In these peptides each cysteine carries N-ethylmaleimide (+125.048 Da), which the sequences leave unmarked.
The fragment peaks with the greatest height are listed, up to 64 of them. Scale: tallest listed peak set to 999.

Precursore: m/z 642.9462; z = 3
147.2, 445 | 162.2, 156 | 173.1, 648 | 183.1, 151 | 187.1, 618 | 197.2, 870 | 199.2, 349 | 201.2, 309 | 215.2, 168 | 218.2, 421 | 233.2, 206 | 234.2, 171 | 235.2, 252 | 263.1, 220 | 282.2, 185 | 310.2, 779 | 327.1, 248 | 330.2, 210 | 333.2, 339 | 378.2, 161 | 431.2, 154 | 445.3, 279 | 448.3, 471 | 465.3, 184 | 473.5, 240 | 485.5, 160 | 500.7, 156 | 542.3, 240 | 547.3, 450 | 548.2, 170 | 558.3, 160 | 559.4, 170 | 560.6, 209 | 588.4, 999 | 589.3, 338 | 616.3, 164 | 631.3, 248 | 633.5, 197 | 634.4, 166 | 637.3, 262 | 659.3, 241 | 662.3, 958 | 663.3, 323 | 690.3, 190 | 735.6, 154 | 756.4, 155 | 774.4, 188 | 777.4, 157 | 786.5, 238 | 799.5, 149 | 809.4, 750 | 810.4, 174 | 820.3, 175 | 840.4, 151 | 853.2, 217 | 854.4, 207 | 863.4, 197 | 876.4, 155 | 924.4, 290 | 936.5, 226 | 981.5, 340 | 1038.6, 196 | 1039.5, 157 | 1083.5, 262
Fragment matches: 588.4 [b5], 662.3 [y6], 197.2 [b2], 310.2 [b3], 809.4 [y7], 448.3 [y4], 547.3 [y5], 147.2 [y1], 218.2 [y2], 981.5 [y9], 333.2 [y3], 589.3 [b5 13C], 663.3 [y6 13C], 924.4 [y8], 445.3 [a4], 659.3 [b6], 633.5 [b12(2+)], 774.4 [b7], 282.2 [a3], 810.4 [y7 13C], 548.2 [y5 13C], 756.4 [b7-H2O], 431.2 [y4-NH3]
Proposed sequence: (+26.02)-LGIYDADGDGDFDVDDAK (prob. 90%)
PTMs: an acetaldehyde adduct on the N-terminus
Calculated mass: 1925.8167 Da
Precursor mass error: +0.0 ppm
Bonds covered: 14 of 17
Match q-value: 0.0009
Source protein: Aspartyl/asparaginyl beta-hydroxylase (ASPH, Q12797)
Residues: 87-104
Protein's organism: Homo sapiens
Observed mass: 1925.817 Da
Order not shown by the fragments: L1-G2, Y4-D5, G8-D9

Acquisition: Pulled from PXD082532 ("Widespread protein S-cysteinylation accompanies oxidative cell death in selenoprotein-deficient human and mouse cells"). Species in the dataset: Homo sapiens and Mus musculus. Experimental condition: extract: in-gel tryptic digest. Digestion: trypsin. Instrument and fragmentation method: Orbitrap Fusion Lumos, HCD. Fragment tolerance: 0.5 m/z.